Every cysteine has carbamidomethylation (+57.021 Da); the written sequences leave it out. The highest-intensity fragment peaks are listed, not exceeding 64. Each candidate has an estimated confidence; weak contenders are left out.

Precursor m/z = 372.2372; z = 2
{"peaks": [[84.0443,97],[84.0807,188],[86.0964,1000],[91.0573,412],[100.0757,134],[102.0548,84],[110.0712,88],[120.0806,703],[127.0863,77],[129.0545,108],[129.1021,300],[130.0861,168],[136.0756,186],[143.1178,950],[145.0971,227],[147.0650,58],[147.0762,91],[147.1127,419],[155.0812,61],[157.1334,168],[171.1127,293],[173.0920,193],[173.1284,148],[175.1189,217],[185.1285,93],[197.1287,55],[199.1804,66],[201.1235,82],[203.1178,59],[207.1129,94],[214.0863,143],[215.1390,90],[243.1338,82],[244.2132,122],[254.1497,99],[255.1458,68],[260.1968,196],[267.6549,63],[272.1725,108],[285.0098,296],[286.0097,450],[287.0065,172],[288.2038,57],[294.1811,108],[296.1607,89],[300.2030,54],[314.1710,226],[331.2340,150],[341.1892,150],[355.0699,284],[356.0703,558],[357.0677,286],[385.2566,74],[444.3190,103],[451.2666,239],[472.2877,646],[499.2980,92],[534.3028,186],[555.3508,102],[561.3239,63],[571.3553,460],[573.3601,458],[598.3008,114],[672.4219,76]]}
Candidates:
1. AVEIAIK (prob. 0.99)
Elemental formula: C34H62N8O10
Theoretical neutral mass: 742.4589 Da
Precursor error: +1.3 ppm
Bonds covered: 5 of 6
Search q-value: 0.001
Neutral mass: 742.460 Da
Identified fragments: 84.0443 is Imm-E-H2O, 84.0807 is Imm-K-NH3, 86.0964 is Imm-L/I, 102.0548 is Imm-E, 129.1021 is y1-H2O, 130.0861 is y1-NH3, 143.1178 is a2, 147.1127 is y1, 171.1127 is b2, 260.1968 is y2, 296.1607 is internal EIA-H2O, 314.1710 is internal EIA, 331.2340 is y3, 444.3190 is y4, 555.3508 is y5-H2O, 573.3601 is y5

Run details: Source species: Entamoeba histolytica HM-1:IMSS. Sample details: strain: HM-1:IMSS; material: trophozoites; genotype: HA-EhRacM overexpression; treatment: DSP crosslinking; medium: BIS medium; extract: anti-HA co-immunoprecipitation eluate. The protease here was trypsin. The data come from Orbitrap Fusion Lumos.